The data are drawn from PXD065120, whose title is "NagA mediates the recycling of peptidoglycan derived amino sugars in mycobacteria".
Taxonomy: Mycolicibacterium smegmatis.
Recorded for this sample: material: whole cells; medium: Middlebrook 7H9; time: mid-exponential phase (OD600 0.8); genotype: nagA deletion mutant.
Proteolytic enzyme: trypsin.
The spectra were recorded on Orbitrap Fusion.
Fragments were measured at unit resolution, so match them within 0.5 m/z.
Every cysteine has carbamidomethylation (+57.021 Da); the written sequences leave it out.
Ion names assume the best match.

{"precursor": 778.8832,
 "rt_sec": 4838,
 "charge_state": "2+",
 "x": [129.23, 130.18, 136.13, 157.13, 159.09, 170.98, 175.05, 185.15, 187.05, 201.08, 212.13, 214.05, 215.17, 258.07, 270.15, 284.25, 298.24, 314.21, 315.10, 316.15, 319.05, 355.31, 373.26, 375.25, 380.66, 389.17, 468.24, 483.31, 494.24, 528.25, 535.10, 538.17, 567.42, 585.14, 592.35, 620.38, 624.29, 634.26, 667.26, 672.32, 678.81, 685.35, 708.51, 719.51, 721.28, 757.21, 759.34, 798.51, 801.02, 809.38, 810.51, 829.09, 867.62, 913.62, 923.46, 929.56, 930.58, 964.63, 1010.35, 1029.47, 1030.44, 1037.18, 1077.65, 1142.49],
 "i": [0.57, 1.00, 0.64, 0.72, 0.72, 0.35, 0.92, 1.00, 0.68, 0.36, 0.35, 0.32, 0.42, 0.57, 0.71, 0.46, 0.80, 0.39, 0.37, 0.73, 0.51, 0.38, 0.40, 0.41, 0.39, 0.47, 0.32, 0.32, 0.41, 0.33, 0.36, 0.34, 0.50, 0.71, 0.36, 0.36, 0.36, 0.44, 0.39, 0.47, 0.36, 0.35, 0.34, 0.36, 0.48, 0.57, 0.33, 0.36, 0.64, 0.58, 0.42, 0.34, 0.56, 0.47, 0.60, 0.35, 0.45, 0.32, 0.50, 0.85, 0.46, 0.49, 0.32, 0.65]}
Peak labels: 175.05 y1+ +R | 375.25 y3+ +AE | 538.17 y4+ +Y | 667.26 y5+ +E | 809.38 y7+ +AA | 1029.47 y9+ +GY | 1142.49 y10+ +L | 678.81 y12++ +DV | 201.08 b2+ +LS | 316.15 b3+ +D | 528.25 b5+ +VL | 157.13 y1-H2O+ | 136.13 immonium Y | 1030.44 y9+ isotope
Plausible peptides:
- LSDVLGYAAEYAER - 99%
Calculated mass: 1555.7518 Da; Precursor mass error: +0.0 ppm; Cleavages seen: 9 of 13; Neutral mass: 1555.752 Da; Stretches of unproven order: L1-S2, G6-Y7, A12-E13